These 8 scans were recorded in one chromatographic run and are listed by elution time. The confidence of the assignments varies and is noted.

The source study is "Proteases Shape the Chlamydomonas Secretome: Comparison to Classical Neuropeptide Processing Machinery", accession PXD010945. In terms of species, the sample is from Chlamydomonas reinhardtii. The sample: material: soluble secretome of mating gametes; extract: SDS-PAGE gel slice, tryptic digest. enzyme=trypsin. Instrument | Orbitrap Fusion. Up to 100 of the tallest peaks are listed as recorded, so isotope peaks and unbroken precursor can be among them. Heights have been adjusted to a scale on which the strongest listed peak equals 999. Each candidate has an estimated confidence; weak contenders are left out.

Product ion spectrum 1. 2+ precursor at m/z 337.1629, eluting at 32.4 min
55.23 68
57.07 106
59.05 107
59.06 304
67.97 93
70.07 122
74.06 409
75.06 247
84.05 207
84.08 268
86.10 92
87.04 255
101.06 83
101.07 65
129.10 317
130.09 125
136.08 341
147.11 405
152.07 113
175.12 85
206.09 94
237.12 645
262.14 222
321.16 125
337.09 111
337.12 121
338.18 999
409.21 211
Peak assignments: none made
Best hit: no peptide assigned

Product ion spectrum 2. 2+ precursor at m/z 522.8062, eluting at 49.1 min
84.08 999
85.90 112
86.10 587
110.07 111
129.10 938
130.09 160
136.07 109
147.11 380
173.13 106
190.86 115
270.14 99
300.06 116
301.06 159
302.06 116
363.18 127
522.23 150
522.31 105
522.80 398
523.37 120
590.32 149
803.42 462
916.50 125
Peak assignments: imm. K-NH3 (84.08); y1-H2O (129.10); imm. L/I (86.10); y6 (803.42); prec^2 (522.80); y1 (147.11); y1-NH3 (130.09); y7 (916.50)
Best hit: KIEEERIK 90%
Monoisotopic mass: 1043.5975 Da; Backbone bonds with an ion: 3 of 7; Species: Chlamydomonas reinhardtii; Order not fixed by the main ion series: E3-I7

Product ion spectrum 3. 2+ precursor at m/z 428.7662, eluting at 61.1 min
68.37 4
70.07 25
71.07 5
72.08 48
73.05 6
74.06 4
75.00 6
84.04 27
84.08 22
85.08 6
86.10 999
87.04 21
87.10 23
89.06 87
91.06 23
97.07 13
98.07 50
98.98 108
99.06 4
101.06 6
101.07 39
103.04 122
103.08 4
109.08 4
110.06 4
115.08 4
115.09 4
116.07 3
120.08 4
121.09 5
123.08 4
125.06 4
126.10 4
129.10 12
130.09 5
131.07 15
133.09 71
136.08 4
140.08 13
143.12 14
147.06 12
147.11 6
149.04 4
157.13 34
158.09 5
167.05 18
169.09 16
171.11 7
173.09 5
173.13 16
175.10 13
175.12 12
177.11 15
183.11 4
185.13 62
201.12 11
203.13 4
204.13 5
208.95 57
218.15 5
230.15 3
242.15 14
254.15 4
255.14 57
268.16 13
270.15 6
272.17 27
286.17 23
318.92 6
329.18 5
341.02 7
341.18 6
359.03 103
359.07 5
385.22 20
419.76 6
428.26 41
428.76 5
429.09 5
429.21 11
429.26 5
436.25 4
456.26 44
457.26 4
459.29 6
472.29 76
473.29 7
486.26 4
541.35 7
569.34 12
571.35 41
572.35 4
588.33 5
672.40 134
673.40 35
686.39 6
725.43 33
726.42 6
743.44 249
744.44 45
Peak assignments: none made
Best hit: no peptide assigned

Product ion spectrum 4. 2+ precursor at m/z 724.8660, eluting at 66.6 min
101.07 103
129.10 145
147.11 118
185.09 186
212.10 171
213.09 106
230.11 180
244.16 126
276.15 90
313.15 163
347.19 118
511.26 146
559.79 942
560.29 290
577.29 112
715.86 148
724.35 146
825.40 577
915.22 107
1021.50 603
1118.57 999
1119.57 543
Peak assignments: none made
Best hit: none found

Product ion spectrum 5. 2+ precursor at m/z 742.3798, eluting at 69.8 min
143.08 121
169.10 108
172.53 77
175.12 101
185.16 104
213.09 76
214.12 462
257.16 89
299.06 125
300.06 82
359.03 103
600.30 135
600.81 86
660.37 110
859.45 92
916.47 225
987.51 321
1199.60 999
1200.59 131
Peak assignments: y11 (1199.60); b3 (214.12); y11^2 (600.30); b2 (143.08); y1 (175.12)
Best hit: AAAASAVNRHM[Oxidation]AAAR 65%

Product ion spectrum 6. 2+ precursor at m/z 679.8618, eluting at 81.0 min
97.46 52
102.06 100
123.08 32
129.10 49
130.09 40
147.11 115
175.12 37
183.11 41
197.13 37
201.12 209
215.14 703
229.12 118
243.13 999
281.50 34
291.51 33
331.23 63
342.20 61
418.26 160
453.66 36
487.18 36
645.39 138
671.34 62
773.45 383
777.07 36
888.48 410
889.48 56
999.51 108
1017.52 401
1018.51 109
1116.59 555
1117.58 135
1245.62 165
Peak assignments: none made
Best hit: unknown

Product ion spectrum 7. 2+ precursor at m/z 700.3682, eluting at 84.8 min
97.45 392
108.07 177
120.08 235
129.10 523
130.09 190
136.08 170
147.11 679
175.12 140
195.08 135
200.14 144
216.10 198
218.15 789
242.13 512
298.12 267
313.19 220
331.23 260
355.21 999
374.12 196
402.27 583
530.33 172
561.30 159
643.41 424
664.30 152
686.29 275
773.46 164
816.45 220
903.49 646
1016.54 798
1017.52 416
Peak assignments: none made
Best hit: no confident match

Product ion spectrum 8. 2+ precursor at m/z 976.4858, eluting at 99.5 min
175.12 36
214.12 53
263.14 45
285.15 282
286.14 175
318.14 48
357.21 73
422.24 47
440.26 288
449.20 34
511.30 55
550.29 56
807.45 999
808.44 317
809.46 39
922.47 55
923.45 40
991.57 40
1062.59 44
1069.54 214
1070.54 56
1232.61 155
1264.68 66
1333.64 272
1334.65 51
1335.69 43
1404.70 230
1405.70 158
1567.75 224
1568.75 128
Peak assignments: none made
Best hit: none found